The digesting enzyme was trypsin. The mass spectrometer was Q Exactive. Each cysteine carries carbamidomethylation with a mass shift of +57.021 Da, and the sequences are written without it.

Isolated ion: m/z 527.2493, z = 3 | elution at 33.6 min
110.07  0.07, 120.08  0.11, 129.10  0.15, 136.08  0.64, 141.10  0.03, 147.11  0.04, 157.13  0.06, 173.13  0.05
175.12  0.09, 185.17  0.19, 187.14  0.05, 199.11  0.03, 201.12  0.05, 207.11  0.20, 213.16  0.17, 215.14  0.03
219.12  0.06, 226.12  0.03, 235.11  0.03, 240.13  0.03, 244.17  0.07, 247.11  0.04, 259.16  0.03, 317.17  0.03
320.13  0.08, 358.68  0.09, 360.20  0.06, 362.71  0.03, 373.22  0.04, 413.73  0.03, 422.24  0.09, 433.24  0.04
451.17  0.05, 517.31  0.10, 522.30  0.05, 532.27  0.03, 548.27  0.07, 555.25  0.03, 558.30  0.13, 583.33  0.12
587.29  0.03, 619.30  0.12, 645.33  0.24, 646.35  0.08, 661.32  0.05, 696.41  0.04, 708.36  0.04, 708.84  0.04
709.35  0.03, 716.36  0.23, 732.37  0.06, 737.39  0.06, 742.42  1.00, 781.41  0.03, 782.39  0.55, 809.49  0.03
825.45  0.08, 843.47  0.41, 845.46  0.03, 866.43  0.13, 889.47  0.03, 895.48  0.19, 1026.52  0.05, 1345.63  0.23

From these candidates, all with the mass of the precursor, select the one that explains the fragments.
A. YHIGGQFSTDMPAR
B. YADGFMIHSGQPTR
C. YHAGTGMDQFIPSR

Which one? B, YADGFMIHSGQPTR. Count of matched b and y ions: 3 for A, 11 for B and 2 for C.

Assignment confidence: 0.99
Ions assigned:
136.08: Y immonium
782.39: y7
645.33: y6
1345.63: y12
207.11: a2
895.48: y8
558.30: y5
120.08: F immonium
175.12: y1
320.13: int DGF
110.07: H immonium
1026.52: y9
451.17: int DGFM
708.84: y13 2+
373.22: y3
235.11: b2
587.29: y10 2+